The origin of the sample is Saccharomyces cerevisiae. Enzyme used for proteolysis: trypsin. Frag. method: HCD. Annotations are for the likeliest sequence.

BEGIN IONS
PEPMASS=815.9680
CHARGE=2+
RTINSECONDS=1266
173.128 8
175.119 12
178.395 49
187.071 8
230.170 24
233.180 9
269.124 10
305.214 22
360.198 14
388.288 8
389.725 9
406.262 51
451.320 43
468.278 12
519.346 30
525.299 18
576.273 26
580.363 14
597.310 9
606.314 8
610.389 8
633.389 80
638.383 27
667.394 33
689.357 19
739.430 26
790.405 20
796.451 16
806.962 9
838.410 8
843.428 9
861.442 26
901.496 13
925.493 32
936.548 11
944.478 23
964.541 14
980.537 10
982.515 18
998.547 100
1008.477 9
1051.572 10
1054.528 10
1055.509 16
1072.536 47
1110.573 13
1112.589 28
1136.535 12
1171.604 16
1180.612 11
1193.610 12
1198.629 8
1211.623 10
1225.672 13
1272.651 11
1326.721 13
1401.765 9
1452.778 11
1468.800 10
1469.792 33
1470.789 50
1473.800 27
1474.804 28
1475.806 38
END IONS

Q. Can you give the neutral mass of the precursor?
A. 1629.921 Da; that is (m/z − 1.00728) times 2.

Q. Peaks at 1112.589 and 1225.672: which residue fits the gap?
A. It works out to 113.083, which fits leucine or isoleucine (L/I) (residue mass 113.084).

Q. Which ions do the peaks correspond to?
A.
451.320 → y(1) +K[+304.2071]
580.363 → y(2) +E
667.394 → y(3) +S
901.496 → y(5) +SF
998.547 → y(6) +P
1112.589 → y(7) +N
1225.672 → y(8) +L
406.262 → b(1) +[+304.2071]-T
519.346 → b(2) +L
633.389 → b(3) +N
964.541 → b(6) +PSF
1051.572 → b(7) +S
1180.612 → b(8) +E
796.451 → y(4)-18
980.537 → y(6)-18
936.548 → a(6)
806.962 → p-18^2+
305.214 → tag ion

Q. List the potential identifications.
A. [+304.2071]-TLNPSFSEK[+304.2071]
Confidence: 0.99
Competing matches: none
Likely interfering peptide: [+304.2071]-YGLTGEGQTVQM[+15.9949]ATLSEGQR [z=3] - y(1) 175.119, y(3) 360.198, b(2) 525.299, y(5) 576.273, b(3) 638.383, y(6) 689.357, b(4) 739.430, y(7) 790.405, y(8) 861.442, b(6) 925.493, b(7) 982.515, y(9) 1008.477, b(8) 1110.573, y(10) 1136.535, b(9) 1211.623